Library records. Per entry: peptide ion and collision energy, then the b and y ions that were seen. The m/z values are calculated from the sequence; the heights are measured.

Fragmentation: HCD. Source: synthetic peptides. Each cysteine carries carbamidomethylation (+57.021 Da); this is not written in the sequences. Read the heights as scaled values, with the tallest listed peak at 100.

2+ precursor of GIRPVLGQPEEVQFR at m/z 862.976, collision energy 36
171.1128 13 b2
175.1190 43 y1
322.1874 6 y2
327.2139 71 b3
523.3351 7 b5
549.3143 30 y4
588.8222 9 b11 2+
636.4191 7 b6
678.3569 23 y5
693.4406 8 b7
699.8724 5 y12 2+
821.4992 58 b8
904.4523 50 y7
1032.5109 5 y8
1047.5946 18 b10
1089.5323 41 y9
1176.6372 43 b11
1202.6165 27 y10
1275.7056 12 b12
1398.7375 100 y12

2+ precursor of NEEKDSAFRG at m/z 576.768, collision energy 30
244.0928 57 b2
373.1354 31 b3
379.2088 7 y3
390.7036 18 y7 2+
450.2459 12 y4
455.2249 32 y8 2+
519.7462 22 y9 2+
537.2780 44 y5
539.2516 15 b9 2+
616.2573 8 b5
652.3049 100 y6
780.3999 59 y7
909.4424 55 y8

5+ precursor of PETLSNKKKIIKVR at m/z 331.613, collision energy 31
175.1190 48 y1
201.6448 2 y3 2+
227.1026 100 b2
258.1868 9 y4 2+
274.1874 50 y2
314.7289 6 y5 2+
328.1503 88 b3
338.2500 2 y8 3+
376.2643 15 y9 3+
378.7763 10 y6 2+
402.2823 91 y3
405.2750 43 y10 3+
441.2344 8 b4
442.8238 18 y7 2+
442.9696 4 y11 3+
506.8713 16 y8 2+
515.3664 67 y4
563.8928 5 y9 2+
607.4088 7 y10 2+
628.4504 32 y5
756.5454 21 y6
884.6404 7 y7

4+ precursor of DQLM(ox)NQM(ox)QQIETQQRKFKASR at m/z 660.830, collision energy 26
244.0928 78 b2
357.1768 17 b3
504.2122 11 b4
625.3598 11 y10 2+
632.3354 28 y15 3+
675.0215 17 y16 3+
689.8811 50 y11 2+
713.0359 56 y17 3+
746.4232 56 y12 2+
762.0477 89 y18 3+
799.7424 100 y19 3+
810.4525 22 y13 2+
874.4818 17 y14 2+

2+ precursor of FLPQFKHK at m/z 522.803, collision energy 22
147.1128 2 y1
261.1598 18 b2
284.1717 5 y2
392.7269 100 y6 2+
449.2689 3 y7 2+
559.3351 2 y4
633.3395 2 b5
687.3937 1 y5
761.4344 2 b6
784.4464 48 y6

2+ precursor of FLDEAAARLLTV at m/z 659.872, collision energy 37
118.0863 4 y1
219.1339 19 y2
261.1598 25 b2
376.1867 18 b3
437.7245 4 b8 2+
505.2293 2 b4
601.4032 8 y5
672.4403 20 y6
743.4774 45 y7
814.5145 48 y8
874.4418 13 b8
943.5571 37 y9
987.5258 9 b9
1058.5841 100 y10
1100.6099 7 b10
1171.6681 11 y11

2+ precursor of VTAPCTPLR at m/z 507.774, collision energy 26
175.1190 1 y1
201.1234 14 b2
323.6707 2 y5 2+
372.1971 100 y6 2+
385.2558 5 y3
407.7156 40 y7 2+
458.2395 1 y8 2+
486.3035 6 y4
646.3341 10 y5
743.3868 78 y6
814.4240 36 y7
915.4717 9 y8

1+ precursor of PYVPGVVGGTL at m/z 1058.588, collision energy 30
233.1496 2 y2
261.1234 32 b2
290.1711 2 y3
360.1918 26 b3
446.2609 9 y5
457.2445 2 b4
514.2660 10 b5
545.3293 2 y6
613.3344 20 b6
699.4036 100 y8
712.4028 9 b7
769.4243 1 b8
798.4720 8 y9
826.4457 2 b9
927.4935 2 b10

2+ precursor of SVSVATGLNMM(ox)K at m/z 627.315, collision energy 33
147.1128 47 y1
187.1077 100 b2
274.1397 40 b3
294.1482 19 y2
373.2082 5 b4
405.6960 5 y7 2+
425.1887 14 y3
441.2146 3 y8 2+
444.2453 3 b5
539.2316 21 y4
652.3157 8 y5
709.3372 39 y6
810.3848 59 y7
881.4219 74 y8
980.4904 13 y9
1067.5223 46 y10

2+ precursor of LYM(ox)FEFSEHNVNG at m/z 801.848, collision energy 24
190.0822 75 y2
277.1547 68 b2
289.1506 17 y3
403.1936 10 y4
424.1901 90 b3
540.2525 30 y5
571.2585 23 b4
657.7766 63 b10 2+
663.7746 44 y11 2+
669.2951 13 y6
700.3011 42 b5
707.3108 60 b11 2+
745.3063 21 y12 2+
756.3271 67 y7
764.3323 54 b12 2+
847.3695 26 b6
903.3955 80 y8
934.4015 10 b7
1032.4381 55 y9
1063.4441 11 b8
1179.5065 100 y10
1314.5459 21 b10
1326.5419 54 y11
1413.6144 48 b11

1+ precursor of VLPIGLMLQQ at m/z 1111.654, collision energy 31
147.0764 10 y1
213.1598 9 b2
275.1350 40 y2
310.2125 20 b3
388.2191 12 y3
480.3181 46 b5
519.2595 15 y4
593.4021 56 b6
689.3651 16 y6
724.4426 80 b7
837.5267 22 b8
899.5019 100 y8